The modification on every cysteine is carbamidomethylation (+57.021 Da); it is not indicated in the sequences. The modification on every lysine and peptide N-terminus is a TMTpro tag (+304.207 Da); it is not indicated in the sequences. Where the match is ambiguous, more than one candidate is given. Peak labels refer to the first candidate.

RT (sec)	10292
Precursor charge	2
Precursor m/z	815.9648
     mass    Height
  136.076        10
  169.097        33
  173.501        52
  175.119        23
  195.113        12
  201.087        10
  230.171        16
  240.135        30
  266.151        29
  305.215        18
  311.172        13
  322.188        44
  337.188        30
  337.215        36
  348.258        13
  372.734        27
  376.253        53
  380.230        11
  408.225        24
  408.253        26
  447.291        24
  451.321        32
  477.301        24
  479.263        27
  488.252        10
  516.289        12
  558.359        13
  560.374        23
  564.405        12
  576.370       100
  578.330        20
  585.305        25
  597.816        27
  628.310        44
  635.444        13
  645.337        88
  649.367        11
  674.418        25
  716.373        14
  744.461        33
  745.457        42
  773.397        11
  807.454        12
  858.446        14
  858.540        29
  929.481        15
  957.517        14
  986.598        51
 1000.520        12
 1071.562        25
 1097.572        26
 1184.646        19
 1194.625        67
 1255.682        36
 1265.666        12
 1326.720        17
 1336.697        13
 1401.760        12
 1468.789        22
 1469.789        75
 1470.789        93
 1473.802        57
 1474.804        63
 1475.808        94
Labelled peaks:
* 175.119 = y1 +R
* 322.188 = y2 +F
* 645.337 = y5 +PPE
* 773.397 = y6 +Q
* 957.517 = y8 +AL
* 479.263 = y8(2+)
* 1071.562 = y9 +N
* 1184.646 = y10 +L
* 1255.682 = y11 +A
* 376.253 = b1 +A
* 447.291 = b2 +A
* 560.374 = b3 +L
* 674.418 = b4 +N
* 745.457 = b5 +A
* 858.540 = b6 +L
* 986.598 = b7 +Q
* 628.310 = y5-NH3
* 348.258 = a1
* 807.454 = prec-NH3(2+)
* 305.215 = tag ion
What it could be:
1. AALNALQPPEFR [99%]
Matched intensity: 32% | Protein: Vacuolar ATPase assembly integral membrane protein Vma21 (Vma21, Q78T54)

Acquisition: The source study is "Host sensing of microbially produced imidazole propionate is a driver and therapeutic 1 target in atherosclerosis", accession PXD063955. Sample origin: Mus musculus. The protease used was trypsin. Instrument = Orbitrap Fusion; fragmentation = HCD.